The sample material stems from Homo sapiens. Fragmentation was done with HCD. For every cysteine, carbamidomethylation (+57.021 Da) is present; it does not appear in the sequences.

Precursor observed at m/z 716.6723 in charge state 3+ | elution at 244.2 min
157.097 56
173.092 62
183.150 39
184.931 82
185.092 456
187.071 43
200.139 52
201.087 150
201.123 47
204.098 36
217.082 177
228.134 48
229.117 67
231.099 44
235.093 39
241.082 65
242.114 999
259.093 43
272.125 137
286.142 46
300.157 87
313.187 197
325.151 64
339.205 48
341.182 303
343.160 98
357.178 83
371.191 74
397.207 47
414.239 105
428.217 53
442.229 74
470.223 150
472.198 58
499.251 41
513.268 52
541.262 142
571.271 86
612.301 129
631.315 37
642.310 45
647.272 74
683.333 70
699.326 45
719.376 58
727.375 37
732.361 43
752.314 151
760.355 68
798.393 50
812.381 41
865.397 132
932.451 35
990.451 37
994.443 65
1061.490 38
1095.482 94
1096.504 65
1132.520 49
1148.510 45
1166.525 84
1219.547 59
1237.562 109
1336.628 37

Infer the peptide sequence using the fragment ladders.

Precursor neutral mass is 2146.995 Da (m/z 716.6723, charge state 3+).

Beginning at water plus a proton (19.018), read the y ions from the C-terminus:
y2 235.093: +216.075 = a gap that fits D + T, or E + S (order open)
y? 752.314: +517.221 = an unread stretch
y? 865.397: +113.083 = L/I
y? 994.443: +129.046 = E
y? 1095.482: +101.039 = T
y? 1166.525: +71.043 = A
y? 1237.562: +71.037 = A
y? 1336.628: +99.066 = V
Gap from the last y ion to MH+: 811.37 = an unread stretch

b series read N-terminus first; origin at a proton (1.007):
b2 185.092: +184.085 = a gap that fits P + S (order open)
b3 242.114: +57.022 = G
b4 341.182: +99.068 = V
b5 470.223: +129.041 = E
b6 541.262: +71.039 = A
b7 612.301: +71.039 = A
b8 683.333: +71.032 = A
b9 812.381: +129.048 = E

These steps get as far as {184.085}GVEAAAEVAATEL{517.221}{216.075}, leaving the gaps open. Mass does not tell L from I, so L stands for either.

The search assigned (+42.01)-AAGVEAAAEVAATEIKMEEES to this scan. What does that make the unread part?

(+42.01)-AA weighs 184.085, for the gap of 184.085.
KMEE weighs 517.221, for the gap of 517.221.
ES weighs 216.075, for the gap of 216.075.
The whole peptide comes to 2146.994 Da, against 2146.995 measured.

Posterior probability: 0.99
Labelled peaks: 235.093 (y2), 752.314 (y6), 865.397 (y7), 994.443 (y8), 1095.482 (y9), 1166.525 (y10), 1237.562 (y11), 1336.628 (y12), 185.092 (b2), 242.114 (b3), 341.182 (b4), 470.223 (b5), 541.262 (b6), 612.301 (b7), 683.333 (b8), 812.381 (b9), 217.082 (y2-H2O), 1148.510 (y10-H2O), 1219.547 (y11-H2O), 157.097 (a2), 313.187 (a4), 442.229 (a5), 513.268 (a6), 173.092 (int(AT)), 201.087 (int(EA)), 201.123 (int(VE-CO)), 228.134 (int(AGV)), 229.117 (int(VE)), 231.099 (int(TE)), 241.082 (int(EE-H2O)), 259.093 (int(EE)), 272.125 (int(EAA)), 286.142 (int(GVE)), 300.157 (int(VEA)), 343.160 (int(EAAA)), 357.178 (int(AGVE)), 371.191 (int(VEAA))